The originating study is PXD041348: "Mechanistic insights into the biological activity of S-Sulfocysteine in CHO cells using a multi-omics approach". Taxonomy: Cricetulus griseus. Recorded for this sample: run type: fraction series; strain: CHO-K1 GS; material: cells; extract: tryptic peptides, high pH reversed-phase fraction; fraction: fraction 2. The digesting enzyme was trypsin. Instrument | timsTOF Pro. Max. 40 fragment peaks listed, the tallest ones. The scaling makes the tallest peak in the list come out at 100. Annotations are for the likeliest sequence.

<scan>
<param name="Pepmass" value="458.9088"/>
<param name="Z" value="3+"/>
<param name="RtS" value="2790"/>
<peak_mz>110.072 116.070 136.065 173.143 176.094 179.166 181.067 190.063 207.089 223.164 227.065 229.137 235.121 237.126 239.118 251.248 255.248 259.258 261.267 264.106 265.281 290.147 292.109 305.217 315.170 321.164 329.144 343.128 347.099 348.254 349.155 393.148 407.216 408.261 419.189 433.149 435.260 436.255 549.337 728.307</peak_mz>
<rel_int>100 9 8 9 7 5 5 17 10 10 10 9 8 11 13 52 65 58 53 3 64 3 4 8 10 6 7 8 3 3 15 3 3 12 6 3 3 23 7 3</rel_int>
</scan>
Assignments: 110.07 [H immonium] | 290.15 [y2] | 305.22 [cleaved tag] | 408.26 [a1] | 419.19 [y3] | 436.26 [b1] | 549.34 [b2]
Interpretation: [TMTpro]-MIVGNHEDR (prob. 95%)
Molecular formula: C51[13C]7H96N16[15N]2O18S
Calculated mass: 1373.7046 Da
Share of listed intensity explained: 24%
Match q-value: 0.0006
From protein: Glycerol-3-phosphate acyltransferase 4 (Gpat4, G3HHI4)
Organism: Cricetulus griseus
Observed mass: 1373.705 Da
Order taken from the database: V3-H6, D8-R9